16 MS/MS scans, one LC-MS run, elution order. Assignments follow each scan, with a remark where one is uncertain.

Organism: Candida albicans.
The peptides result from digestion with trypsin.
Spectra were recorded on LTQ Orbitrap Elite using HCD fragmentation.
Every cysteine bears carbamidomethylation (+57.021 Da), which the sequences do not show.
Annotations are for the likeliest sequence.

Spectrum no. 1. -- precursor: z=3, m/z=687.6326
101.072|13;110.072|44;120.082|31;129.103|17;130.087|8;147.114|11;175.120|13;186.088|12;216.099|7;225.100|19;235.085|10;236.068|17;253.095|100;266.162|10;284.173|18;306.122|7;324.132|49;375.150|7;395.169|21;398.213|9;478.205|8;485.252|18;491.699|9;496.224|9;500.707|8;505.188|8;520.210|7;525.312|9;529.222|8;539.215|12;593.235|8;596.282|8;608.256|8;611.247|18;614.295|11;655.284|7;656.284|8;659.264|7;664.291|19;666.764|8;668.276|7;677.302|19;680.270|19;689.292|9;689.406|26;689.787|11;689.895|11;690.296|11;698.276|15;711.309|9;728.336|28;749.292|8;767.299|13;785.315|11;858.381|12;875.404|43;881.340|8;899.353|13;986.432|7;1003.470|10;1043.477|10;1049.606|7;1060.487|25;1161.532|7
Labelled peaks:
  147.114 y1
  284.173 y2
  398.213 y3
  485.252 y4
  614.295 y5
  728.336 y6
  875.404 y7
  1003.470 y8
  1060.487 y9
  1161.532 y10
  253.095 b2
  324.132 b3
  395.169 b4
  496.224 b5
  611.247 b6
  306.122 b6(2+)
  698.276 b7
  785.315 b8
  899.353 b9
  500.707 b10(2+)
  529.222 b11(2+)
  593.235 b12(2+)
  129.103 y1-H2O
  130.087 y1-NH3
  266.162 y2-H2O
  596.282 y5-H2O
  711.309 y6-NH3
  858.381 y7-NH3
  986.432 y8-NH3
  1043.477 y9-NH3
  235.085 b2-H2O
  478.205 b5-H2O
  680.270 b7-H2O
  767.299 b8-H2O
  881.340 b9-H2O
  491.699 b10-H2O(2+)
  520.210 b11-H2O(2+)
  225.100 a2
  186.088 int(GQ)
  216.099 int(NT)
  101.072 imm. Q
  110.072 imm. H
  120.082 imm. F
Putative peptide: DHAATDSSNTGQFNESNHK isolated at M+1
Match confidence: 0.99
Mods: none
Molecular formula: C82H122N28O35
Cleavages seen: 17 of 18
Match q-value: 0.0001
Protein's organism: Candida albicans

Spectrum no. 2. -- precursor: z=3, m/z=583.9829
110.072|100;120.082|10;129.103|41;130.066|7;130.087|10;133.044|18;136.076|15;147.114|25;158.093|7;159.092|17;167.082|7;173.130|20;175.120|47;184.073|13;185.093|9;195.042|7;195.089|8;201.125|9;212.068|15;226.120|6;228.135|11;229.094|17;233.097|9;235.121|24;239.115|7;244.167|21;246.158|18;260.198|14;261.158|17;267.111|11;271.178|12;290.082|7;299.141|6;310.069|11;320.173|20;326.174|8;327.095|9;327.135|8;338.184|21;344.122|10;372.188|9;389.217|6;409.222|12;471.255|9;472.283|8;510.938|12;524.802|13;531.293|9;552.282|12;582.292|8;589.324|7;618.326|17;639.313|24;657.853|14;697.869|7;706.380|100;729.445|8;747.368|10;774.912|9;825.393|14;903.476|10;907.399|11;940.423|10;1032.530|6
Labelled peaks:
  175.120 y1
  524.802 y9(2+)
  589.324 y10(2+)
  657.853 y11(2+)
  706.380 y12(2+)
  471.255 y12(3+)
  774.912 y13(2+)
  201.125 b2
  338.184 b3
  158.093 y1-NH3
  271.178 y2-NH3
  697.869 y12-NH3(2+)
  320.173 b3-H2O
  173.130 a2
  167.082 int(PS-H2O)
  185.093 int(PS)
  235.121 int(HP)
  239.115 int(HE-CO)
  267.111 int(HE)
  110.072 imm. H
  136.076 imm. Y
Putative peptide: SIHPHEYRPSTGVLR isolated at M+1
Match confidence: 0.90
Mods: none
Molecular formula: C77H121N25O22
Cleavages seen: 6 of 14
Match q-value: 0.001
Protein's organism: Candida albicans

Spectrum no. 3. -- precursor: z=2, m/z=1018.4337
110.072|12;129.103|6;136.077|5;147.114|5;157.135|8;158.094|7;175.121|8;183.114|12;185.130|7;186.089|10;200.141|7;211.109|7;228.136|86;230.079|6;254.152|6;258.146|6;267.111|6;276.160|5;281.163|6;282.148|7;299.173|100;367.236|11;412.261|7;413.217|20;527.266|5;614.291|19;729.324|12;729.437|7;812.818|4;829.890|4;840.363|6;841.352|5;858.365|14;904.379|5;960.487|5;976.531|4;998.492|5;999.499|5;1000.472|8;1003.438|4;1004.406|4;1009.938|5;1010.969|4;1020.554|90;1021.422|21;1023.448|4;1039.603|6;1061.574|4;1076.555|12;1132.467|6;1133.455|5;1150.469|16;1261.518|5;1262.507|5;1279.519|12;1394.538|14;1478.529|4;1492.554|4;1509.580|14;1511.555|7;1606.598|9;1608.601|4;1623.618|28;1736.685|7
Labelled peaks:
  147.114 y1
  276.160 y2
  413.217 y3
  527.266 y4
  614.291 y5
  729.324 y6
  858.365 y7
  1021.422 y8
  1150.469 y9
  1279.519 y10
  1394.538 y11
  1509.580 y12
  1623.618 y13
  1736.685 y14
  904.379 y15(2+)
  228.136 b2
  299.173 b3
  412.261 b4
  129.103 y1-H2O
  258.146 y2-H2O
  840.363 y7-H2O
  841.352 y7-NH3
  1003.438 y8-H2O
  1004.406 y8-NH3
  1132.467 y9-H2O
  1133.455 y9-NH3
  1261.518 y10-H2O
  1262.507 y10-NH3
  1492.554 y12-NH3
  1606.598 y13-NH3
  211.109 b2-NH3
  281.163 b3-H2O
  282.148 b3-NH3
  200.141 a2
  157.135 int(AL-CO)
  158.094 int(NA-CO)
  185.130 int(AL)
  186.089 int(NA)
  230.079 int(ND)
  267.111 int(HE)
  110.072 imm. H
  136.077 imm. Y
Putative peptide: LNALNDDEEYEDSNHEK isolated at M+1
Match confidence: 0.99
Mods: none
Molecular formula: C83H123N23O37
Cleavages seen: 15 of 16
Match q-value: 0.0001
Protein's organism: Candida albicans

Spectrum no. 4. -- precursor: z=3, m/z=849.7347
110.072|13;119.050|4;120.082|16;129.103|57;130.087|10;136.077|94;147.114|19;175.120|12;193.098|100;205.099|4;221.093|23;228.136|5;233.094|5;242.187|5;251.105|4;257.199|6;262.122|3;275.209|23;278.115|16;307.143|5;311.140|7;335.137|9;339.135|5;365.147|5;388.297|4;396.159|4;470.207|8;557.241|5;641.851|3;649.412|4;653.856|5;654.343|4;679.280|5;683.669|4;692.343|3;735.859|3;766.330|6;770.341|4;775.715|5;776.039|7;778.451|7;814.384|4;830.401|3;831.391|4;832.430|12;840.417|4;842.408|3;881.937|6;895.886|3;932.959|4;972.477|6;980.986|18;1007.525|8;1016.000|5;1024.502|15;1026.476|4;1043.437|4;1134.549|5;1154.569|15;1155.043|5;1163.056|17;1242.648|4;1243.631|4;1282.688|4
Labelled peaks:
  147.114 y1
  275.209 y2
  388.297 y3
  649.412 y5
  778.451 y6
  1007.525 y8
  1282.688 y10
  641.851 y10(2+)
  881.937 y14(2+)
  980.986 y16(2+)
  1024.502 y17(2+)
  1134.549 y19(2+)
  1163.056 y20(2+)
  221.093 b2
  278.115 b3
  335.137 b4
  129.103 y1-H2O
  130.087 y1-NH3
  257.199 y2-H2O
  972.477 y16-NH3(2+)
  1016.000 y17-NH3(2+)
  193.098 a2
  307.143 a4
  233.094 int(YS-H2O)
  242.187 int(IK)
  251.105 int(YS)
  262.122 int(FN)
  365.147 int(GGYS)
  679.280 int(PTHNND)
  110.072 imm. H
  120.082 imm. F
  136.077 imm. Y
Putative peptide: GYGGYSPTHNNDKFNDENFIKK isolated at M+2
Match confidence: 0.99
Mods: none
Molecular formula: C113H161N31O37
Cleavages seen: 13 of 21
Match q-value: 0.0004
Protein's organism: Candida albicans

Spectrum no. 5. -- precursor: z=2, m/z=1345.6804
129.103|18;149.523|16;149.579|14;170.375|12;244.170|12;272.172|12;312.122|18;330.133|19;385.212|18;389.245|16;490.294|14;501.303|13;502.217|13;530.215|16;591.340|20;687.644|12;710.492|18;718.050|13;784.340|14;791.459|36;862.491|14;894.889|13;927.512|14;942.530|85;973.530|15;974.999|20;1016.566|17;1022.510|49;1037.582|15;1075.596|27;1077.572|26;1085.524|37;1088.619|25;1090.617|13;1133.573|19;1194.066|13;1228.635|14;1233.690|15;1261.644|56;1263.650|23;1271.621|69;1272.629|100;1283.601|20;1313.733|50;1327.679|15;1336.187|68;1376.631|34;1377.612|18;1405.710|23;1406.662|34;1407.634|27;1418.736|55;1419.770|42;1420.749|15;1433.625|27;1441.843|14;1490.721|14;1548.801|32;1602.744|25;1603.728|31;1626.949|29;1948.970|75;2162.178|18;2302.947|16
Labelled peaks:
  389.245 y3
  490.294 y4
  591.340 y5
  791.459 y7
  1088.619 y10
  1313.733 y12
  1441.843 y13
  1626.949 y15
  330.133 b3
  530.215 b5
  1376.631 b13
  129.103 y1-H2O
  862.491 y16-H2O(2+)
  927.512 y17-NH3(2+)
  312.122 b3-H2O
  502.217 a5
  1336.187 prec-H2O(2+)
  385.212 int(PTVS)
Putative peptide: EAEEASTTEDGKKPQPTVSLTTLEK isolated at M+1
Match confidence: 0.90
Mods: none
Molecular formula: C113H189N29O46
Cleavages seen: 10 of 24
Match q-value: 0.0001
Protein's organism: Candida albicans

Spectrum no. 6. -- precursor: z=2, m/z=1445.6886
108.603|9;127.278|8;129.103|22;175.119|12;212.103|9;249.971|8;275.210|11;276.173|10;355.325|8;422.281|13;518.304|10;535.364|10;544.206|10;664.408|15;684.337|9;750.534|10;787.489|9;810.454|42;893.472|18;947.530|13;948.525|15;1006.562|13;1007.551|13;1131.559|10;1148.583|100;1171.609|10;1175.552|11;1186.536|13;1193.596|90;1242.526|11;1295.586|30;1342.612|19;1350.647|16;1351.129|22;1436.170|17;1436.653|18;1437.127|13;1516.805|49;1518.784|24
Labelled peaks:
  275.210 y2
  422.281 y3
  535.364 y4
  664.408 y5
  893.472 y7
  1006.562 y8
  1516.805 y13
  1350.647 y24(2+)
  129.103 y1-H2O
  1436.170 prec-NH3(2+)
  518.304 int(EIFK)
Putative peptide: STPNNNNNSNNSNPGQLDINDEIFKK isolated at M+2
Match confidence: 0.80

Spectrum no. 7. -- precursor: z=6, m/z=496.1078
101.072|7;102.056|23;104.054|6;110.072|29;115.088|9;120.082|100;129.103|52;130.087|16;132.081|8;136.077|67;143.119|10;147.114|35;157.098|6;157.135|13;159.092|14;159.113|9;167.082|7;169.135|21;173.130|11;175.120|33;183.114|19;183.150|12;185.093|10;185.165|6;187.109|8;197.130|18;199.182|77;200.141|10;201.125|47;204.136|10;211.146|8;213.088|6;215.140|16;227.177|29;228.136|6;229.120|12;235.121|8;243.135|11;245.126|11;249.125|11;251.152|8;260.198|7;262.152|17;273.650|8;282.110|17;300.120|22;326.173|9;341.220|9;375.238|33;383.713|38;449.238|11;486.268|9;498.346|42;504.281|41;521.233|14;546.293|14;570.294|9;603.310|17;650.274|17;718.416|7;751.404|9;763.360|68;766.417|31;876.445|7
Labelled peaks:
  175.120 y1
  262.152 y2
  375.238 y3
  504.281 y4
  200.141 b2
  603.310 b5
  751.404 b13(2+)
  245.126 y2-NH3
  486.268 y4-H2O
  183.114 b2-NH3
  282.110 int(PSD-H2O)
  300.120 int(PSD)
  341.220 int(LNI)
  102.056 imm. E
  110.072 imm. H
  120.082 imm. F
Putative peptide: KAHEHGFKPLELNIKDPVPSDIEISR isolated at M+2
Match confidence: 0.90
Mods: none
Molecular formula: C133H213N37O40
Cleavages seen: 7 of 25
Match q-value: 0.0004
Protein's organism: Candida albicans

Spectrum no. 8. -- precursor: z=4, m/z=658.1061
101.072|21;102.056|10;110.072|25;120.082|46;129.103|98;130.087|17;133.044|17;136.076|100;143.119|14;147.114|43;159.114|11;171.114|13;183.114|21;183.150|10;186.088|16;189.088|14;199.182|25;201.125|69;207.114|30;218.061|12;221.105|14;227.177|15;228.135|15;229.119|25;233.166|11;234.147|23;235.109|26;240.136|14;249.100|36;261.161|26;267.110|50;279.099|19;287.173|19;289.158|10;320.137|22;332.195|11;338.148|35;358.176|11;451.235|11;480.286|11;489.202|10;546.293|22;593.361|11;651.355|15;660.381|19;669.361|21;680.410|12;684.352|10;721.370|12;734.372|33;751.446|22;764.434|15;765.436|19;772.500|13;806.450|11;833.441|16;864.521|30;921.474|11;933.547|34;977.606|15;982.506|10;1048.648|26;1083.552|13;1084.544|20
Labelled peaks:
  147.114 y1
  234.147 y2
  480.286 y4
  933.547 y9
  669.361 b7
  129.103 y1-H2O
  130.087 y1-NH3
  651.355 b7-H2O
  764.434 b8-H2O
  189.088 a2
  102.056 imm. E
  120.082 imm. F
  765.436 b8-H2O M+1
Putative peptide: DTKPIGGINANDIEEKPSVGIFVSK isolated at M+1
Match confidence: 0.85
Mods: none
Molecular formula: C116H190N30O39
Cleavages seen: 5 of 24
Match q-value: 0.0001
Protein's organism: Candida albicans

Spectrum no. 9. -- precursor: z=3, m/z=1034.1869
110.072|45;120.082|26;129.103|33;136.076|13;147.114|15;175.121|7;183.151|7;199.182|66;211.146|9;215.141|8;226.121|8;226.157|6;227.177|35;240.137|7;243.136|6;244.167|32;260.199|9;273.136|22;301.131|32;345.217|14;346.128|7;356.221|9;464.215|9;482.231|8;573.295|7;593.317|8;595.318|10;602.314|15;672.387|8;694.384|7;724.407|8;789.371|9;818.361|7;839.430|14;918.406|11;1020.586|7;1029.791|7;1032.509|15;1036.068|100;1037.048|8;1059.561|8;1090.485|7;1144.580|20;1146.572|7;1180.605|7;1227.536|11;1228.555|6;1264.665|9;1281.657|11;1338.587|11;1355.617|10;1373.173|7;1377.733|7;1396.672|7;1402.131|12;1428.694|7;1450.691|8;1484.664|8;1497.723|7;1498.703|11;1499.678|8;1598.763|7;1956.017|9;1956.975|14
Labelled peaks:
  147.114 y1
  244.167 y2
  345.217 y3
  724.407 y6
  839.430 y7
  1180.605 y10
  1281.657 y11
  1396.672 y12
  1497.723 y13
  1598.763 y14
  1956.017 y17
  227.177 b2
  356.221 b3
  1144.580 b10
  1428.694 b25(2+)
  129.103 y1-H2O
  226.157 y2-H2O
  199.182 a2
  346.128 int(ESE)
  110.072 imm. H
  120.082 imm. F
Putative peptide: LIESETDEKVPLFTTDTNNIDEHLTPK isolated at M+1
Match confidence: 0.99
Mods: none
Molecular formula: C135H215N33O50
Cleavages seen: 13 of 26
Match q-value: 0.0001
Protein's organism: Candida albicans

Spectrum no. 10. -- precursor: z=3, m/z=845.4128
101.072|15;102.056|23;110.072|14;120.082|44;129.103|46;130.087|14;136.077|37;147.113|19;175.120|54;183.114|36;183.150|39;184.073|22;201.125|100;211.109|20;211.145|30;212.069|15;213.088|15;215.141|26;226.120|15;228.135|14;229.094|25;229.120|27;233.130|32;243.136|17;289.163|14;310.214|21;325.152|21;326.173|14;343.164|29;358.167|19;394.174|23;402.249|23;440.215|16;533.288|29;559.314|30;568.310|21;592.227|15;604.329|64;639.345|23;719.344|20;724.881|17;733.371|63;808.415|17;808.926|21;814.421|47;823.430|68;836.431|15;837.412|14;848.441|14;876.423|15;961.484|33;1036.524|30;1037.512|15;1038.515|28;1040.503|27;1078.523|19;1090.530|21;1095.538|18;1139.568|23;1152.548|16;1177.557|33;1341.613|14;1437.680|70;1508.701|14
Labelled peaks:
  175.120 y1
  289.163 y2
  402.249 y3
  533.288 y4
  604.329 y5
  733.371 y6
  961.484 y8
  1090.530 y9
  1177.557 y10
  1437.680 y12
  719.344 y12(2+)
  1508.701 y13
  876.423 y15(2+)
  1038.515 y18(2+)
  1152.548 y20(2+)
  229.120 b2
  343.164 b3
  1095.538 b10
  211.109 b2-H2O
  325.152 b3-H2O
  1078.523 b10-NH3
  102.056 a1
  201.125 a2
  183.150 int(PL-CO)
  211.145 int(PL)
  215.141 int(LE-CO)
  228.135 int(LN)
  229.094 int(NN)
  243.136 int(LE)
  440.215 int(PLND)
  568.310 int(PLNDK)
  592.227 int(PYSED)
  136.077 imm. Y
Putative peptide: EVNNPLNDKAPYSEDLEAMLNR isolated at M+2
Match confidence: 0.98
Mods: none
Molecular formula: C107H170N30O39S
Cleavages seen: 15 of 21
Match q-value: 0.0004
Protein's organism: Candida albicans

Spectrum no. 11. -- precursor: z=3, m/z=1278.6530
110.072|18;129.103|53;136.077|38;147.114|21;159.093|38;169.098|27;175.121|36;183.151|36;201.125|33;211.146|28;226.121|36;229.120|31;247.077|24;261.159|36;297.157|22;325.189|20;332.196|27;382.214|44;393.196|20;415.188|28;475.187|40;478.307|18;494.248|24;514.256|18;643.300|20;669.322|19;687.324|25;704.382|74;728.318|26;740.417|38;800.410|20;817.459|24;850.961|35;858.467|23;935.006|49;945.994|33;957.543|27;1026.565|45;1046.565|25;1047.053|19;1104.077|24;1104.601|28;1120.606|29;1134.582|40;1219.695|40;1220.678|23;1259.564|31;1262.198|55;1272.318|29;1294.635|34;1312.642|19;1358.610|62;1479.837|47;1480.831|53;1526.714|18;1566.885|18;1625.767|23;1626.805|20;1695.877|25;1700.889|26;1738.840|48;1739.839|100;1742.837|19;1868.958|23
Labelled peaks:
  147.114 y1
  261.159 y2
  332.196 y3
  1026.565 y9
  1479.837 y13
  740.417 y13(2+)
  1695.877 y15
  1046.565 y18(2+)
  247.077 b2
  475.187 b4
  1259.564 b10
  1358.610 b11
  1526.714 b13
  1625.767 b14
  1739.839 b15
  129.103 y1-H2O
  325.189 int(NPI)
  382.214 int(PAVN)
  110.072 imm. H
  136.077 imm. Y
  159.093 imm. W
  1480.831 y13 M+1
Putative peptide: MDIDIYNQHEVPAVNPIWSEPLDKPQLNELANK isolated at M+3
Match confidence: 0.85
Mods: none
Molecular formula: C171H264N44O54S
Cleavages seen: 13 of 32
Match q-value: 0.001
Protein's organism: Candida albicans

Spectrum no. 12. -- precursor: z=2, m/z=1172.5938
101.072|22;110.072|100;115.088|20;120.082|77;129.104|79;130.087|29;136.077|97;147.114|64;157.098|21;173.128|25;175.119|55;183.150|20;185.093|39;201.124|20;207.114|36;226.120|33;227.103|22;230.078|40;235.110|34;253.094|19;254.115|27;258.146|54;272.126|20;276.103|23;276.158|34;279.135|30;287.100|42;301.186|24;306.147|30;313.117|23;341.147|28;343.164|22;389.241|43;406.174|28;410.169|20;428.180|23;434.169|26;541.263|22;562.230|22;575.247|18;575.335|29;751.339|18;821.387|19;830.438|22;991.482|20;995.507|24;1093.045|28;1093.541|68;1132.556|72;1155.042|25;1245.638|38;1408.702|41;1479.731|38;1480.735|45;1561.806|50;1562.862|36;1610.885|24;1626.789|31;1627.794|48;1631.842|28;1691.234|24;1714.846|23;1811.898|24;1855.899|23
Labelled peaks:
  147.114 y1
  276.158 y2
  389.241 y3
  995.507 y8
  1132.556 y9
  1245.638 y10
  1408.702 y11
  1479.731 y12
  1626.789 y13
  1093.045 y19(2+)
  343.164 b4
  129.104 y1-H2O
  130.087 y1-NH3
  258.146 y2-H2O
  254.115 int(SPS-H2O)
  272.126 int(SPS)
  110.072 imm. H
  120.082 imm. F
  136.077 imm. Y
  1093.541 y19(2+) M+1
  1480.735 y12 M+1
  1627.794 y13 M+1
Putative peptide: ASPSSSSLFAYIHDYNTLLEK isolated at M+1
Match confidence: 0.90
Mods: none
Molecular formula: C106H159N25O35
Cleavages seen: 11 of 20
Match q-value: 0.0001
Protein's organism: Candida albicans

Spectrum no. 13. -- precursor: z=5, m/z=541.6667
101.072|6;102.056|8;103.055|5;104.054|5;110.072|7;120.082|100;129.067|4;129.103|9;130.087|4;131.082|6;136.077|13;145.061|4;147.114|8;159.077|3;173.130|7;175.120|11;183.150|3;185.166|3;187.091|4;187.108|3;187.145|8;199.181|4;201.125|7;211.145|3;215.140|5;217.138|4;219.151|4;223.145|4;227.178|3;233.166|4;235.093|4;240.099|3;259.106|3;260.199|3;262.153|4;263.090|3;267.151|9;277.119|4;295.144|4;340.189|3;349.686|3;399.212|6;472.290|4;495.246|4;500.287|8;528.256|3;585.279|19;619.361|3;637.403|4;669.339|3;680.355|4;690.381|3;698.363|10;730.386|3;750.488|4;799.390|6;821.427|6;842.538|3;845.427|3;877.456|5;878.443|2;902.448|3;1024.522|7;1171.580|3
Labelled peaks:
  175.120 y1
  262.153 y2
  399.212 y3
  528.256 y4
  585.279 y5
  698.363 y6
  349.686 y6(2+)
  845.427 y7
  902.448 y8
  495.246 y9(2+)
  295.144 b2
  877.456 b7
  1024.522 b8
  1171.580 b9
  680.355 y6-H2O
  267.151 a2
  131.082 int(SA-CO)
  145.061 int(SG)
  159.077 int(SA)
  183.150 int(PL-CO)
  187.108 int(VS)
  211.145 int(PL)
  259.106 int(GNS)
  277.119 int(EF)
  340.189 int(PLE)
  102.056 imm. E
  110.072 imm. H
  120.082 imm. F
Putative peptide: FFDKPLEFFVSAN(deam)GNSGFLGEHSR isolated at M+1
Match confidence: 0.70
Competing matches: FFDKPLEFFVSANGN(deam)SGFLGEHSR isolated at M+1 0.15
Protein's organism: Candida albicans

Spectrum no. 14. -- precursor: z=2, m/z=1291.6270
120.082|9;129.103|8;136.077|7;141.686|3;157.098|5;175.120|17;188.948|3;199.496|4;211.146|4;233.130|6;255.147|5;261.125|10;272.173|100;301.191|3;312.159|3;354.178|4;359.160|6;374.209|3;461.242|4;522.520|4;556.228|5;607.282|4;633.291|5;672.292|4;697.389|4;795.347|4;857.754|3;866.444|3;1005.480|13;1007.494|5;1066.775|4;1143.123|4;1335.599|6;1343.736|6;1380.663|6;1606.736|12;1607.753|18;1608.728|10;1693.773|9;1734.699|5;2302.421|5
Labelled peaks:
  175.120 y1
  272.173 y2
  607.282 y5
  795.347 y7
  1005.480 y9
  1380.663 y12
  1606.736 y14
  1693.773 y15
  157.098 b2
  255.147 y2-NH3
  129.103 a2
  211.146 int(PL)
  233.130 int(PY-CO)
  261.125 int(PY)
  374.209 int(PYL)
  461.242 int(PYLS)
  120.082 imm. F
  136.077 imm. Y
  1607.753 y14 M+1
Putative peptide: GVVGSDPYLSPEVFEPLGMGYDPR isolated at M+1
Match confidence: 0.90
Mods: none
Molecular formula: C117H173N27O37S
Cleavages seen: 9 of 23
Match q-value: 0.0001
Protein's organism: Candida albicans

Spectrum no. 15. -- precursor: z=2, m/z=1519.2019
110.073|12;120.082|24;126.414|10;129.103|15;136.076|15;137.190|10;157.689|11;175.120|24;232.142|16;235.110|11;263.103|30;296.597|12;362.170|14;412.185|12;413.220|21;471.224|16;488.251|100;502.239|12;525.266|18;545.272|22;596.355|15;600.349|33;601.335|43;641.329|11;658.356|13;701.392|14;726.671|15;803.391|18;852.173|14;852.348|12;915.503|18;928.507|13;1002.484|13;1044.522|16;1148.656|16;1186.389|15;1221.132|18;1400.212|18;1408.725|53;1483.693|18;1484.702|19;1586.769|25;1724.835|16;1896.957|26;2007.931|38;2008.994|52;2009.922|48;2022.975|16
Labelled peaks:
  175.120 y1
  488.251 y4
  601.335 y5
  803.391 y7
  1044.522 y9
  1483.693 y12
  1724.835 y14
  2007.931 y17
  263.103 b2
  362.170 b3
  471.224 y4-NH3
  235.110 a2
  412.185 int(PADQ)
  525.266 int(PADQI)
  120.082 imm. F
  136.076 imm. Y
  1484.702 y12 M+1
Putative peptide: DFVNDYCLPADQIYFEQLSDIPSER isolated at M+3
Match confidence: 0.80
Competing matches: DFVN(deam)DYCLPADQIYFEQLSDIPSER isolated at M+2 0.10
A deamidated peptide is hard to tell from a heavier isotope of the unmodified one.
Protein's organism: Candida albicans

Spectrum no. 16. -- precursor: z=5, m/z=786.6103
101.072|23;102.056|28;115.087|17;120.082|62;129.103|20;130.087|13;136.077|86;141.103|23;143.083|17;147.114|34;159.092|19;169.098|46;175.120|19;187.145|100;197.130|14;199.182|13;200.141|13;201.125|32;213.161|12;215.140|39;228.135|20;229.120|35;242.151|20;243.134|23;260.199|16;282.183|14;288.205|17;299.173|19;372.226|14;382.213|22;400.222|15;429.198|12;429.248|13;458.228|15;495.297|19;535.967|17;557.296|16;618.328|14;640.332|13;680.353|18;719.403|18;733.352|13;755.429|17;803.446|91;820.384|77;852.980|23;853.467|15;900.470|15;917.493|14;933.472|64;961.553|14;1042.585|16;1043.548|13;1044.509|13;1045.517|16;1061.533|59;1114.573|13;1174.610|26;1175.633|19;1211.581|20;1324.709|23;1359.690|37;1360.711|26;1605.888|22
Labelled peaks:
  147.114 y1
  260.199 y2
  187.145 y3(2+)
  1324.709 y11
  719.403 y12(2+)
  1605.888 y14
  803.446 y14(2+)
  535.967 y14(3+)
  852.980 y15(2+)
  143.083 b2
  458.228 b5
  557.296 b6
  900.470 b9
  129.103 y1-H2O
  130.087 y1-NH3
  640.332 b7-H2O
  115.087 a2
  282.183 int(LPA)
  102.056 imm. E
  120.082 imm. F
  136.077 imm. Y
Putative peptide: AASDLVTIELPASSYEGYNLEVPALSFETEKETLLK isolated at M+1
Match confidence: 0.85
Mods: none
Molecular formula: C177H279N39O61
Cleavages seen: 11 of 35
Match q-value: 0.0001
Protein's organism: Candida albicans